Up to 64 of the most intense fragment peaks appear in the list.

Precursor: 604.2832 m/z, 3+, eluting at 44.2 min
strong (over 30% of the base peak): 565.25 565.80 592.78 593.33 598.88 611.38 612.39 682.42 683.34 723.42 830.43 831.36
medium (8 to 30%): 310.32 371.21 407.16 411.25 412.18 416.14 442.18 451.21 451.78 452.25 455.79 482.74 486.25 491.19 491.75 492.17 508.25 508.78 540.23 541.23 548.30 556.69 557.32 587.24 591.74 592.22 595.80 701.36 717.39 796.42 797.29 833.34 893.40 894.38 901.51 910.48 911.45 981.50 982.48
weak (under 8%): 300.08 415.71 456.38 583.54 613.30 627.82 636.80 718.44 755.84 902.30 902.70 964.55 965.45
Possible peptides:
#1 DGEDKATIANNAAETYK (prob. 99%)
Modifications: none
Molecular formula: C75H119N21O31
Monoisotopic mass: 1809.8381 Da
Matched intensity: 38%
Organism: Prymnesium parvum
Measured neutral mass: 1809.828 Da
Residues the ladder does not order: D1-T7, Y16-K17
Ions assigned: y2 at 310.32, y3 at 411.25, y4 at 540.23, y5 at 611.38, y6 at 682.42, y7 at 796.42, y8 at 910.48, y8++ at 455.79, y9 at 981.50, b7 at 717.39, b8 at 830.43, b8++ at 415.71, b9 at 901.51, b9++ at 451.21, b10++ at 508.25, b11++ at 565.25, y5-H2O at 593.33, y9-NH3 at 964.55, b7 13C at 718.44

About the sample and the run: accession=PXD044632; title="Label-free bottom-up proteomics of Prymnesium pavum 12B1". Origin (species): Prymnesium parvum. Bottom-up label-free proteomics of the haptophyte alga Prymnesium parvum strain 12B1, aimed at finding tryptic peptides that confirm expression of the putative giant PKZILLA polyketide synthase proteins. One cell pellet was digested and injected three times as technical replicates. Protein cleavage by trypsin. Which instrument and fragmentation? Orbitrap Fusion and CID. Fragment tolerance: 0.5 m/z.